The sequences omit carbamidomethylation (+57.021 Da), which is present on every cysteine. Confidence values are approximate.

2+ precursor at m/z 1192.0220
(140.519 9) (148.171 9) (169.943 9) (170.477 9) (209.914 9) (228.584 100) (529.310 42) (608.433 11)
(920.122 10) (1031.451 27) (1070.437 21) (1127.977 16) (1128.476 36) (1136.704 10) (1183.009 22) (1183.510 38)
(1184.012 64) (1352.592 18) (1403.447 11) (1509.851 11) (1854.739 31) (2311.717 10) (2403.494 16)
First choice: RQNQQSSSDSGSSSSSEDERPK, 60%
Fragment assignments:
(140.519 9) [?] (148.171 9) [?] (169.943 9) [?] (170.477 9) [?] (209.914 9) [?] (228.584 100) [?] (529.310 42) [y(4)] (608.433 11) [?]
(920.122 10) [?] (1031.451 27) [b(9)] (1070.437 21) [b(20)++] (1127.977 16) [?] (1128.476 36) [?] (1136.704 10) [?] (1183.009 22) [prec-H2O++] (1183.510 38) [prec-NH3++]
(1184.012 64) [prec-NH3++ isotope] (1352.592 18) [y(13)] (1403.447 11) [?] (1509.851 11) [?] (1854.739 31) [b(18)] (2311.717 10) [?] (2403.494 16) [?]

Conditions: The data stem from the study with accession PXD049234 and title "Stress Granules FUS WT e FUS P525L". The sample was taken from Homo sapiens. The study characterises the protein content of stress granules in a neural human cell model carrying wild-type FUS or the ALS-linked FUS P525L mutant. Stress granules induced by arsenite were immunoprecipitated through GFP-tagged G3BP1, with beads-only controls, in triplicate. Conditions of this sample: material: stress granule immunoprecipitate; genotype: FUS P525L; treatment: anti-GFP pull-down (GFP-G3BP1); stress: sodium arsenite 0.5 mM. Digestion of the proteins employed trypsin. Spectra were acquired by HCD fragmentation; the instrument was Orbitrap Exploris 480.